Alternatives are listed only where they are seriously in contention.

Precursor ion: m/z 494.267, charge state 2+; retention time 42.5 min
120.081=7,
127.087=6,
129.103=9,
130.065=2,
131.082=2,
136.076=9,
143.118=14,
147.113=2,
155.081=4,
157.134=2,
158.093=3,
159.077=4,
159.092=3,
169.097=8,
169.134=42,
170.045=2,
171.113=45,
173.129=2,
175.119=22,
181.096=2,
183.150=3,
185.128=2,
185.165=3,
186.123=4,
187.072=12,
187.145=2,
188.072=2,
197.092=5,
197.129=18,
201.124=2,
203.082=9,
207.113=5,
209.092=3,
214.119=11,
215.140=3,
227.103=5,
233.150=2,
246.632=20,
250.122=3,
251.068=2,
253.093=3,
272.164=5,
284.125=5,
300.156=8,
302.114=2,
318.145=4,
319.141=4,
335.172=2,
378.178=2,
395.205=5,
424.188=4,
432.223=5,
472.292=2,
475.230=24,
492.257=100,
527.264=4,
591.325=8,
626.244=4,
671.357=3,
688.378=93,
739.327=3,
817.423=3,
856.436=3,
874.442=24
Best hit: LGEPVPGYR (confidence 99%)
Elemental formula: C45H70N12O13
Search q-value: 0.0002
Neutral mass: 986.519 Da
Identified fragments:
ion	m/z
int. PG-CO	127.087
imm(Y)	136.076
a2	143.118
int. PG	155.081
y1-NH3	158.093
int. GE-CO	159.077
int. PV-CO	169.134
b2	171.113
y1	175.119
int. GE	187.072
int. PV	197.129
int. EP-H2O	209.092
int. EP	227.103
y4++	246.632
a3	272.164
int. GEP	284.125
b3	300.156
int. PGY	318.145
y3-NH3	378.178
y3	395.205
y4-NH3	475.230
y4	492.257
y5	591.325
y6-NH3	671.357
y6	688.378
y7	817.423
y8-H2O	856.436
y8	874.442

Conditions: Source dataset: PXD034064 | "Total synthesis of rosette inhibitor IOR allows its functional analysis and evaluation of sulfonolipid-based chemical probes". The proteins had been digested by trypsin.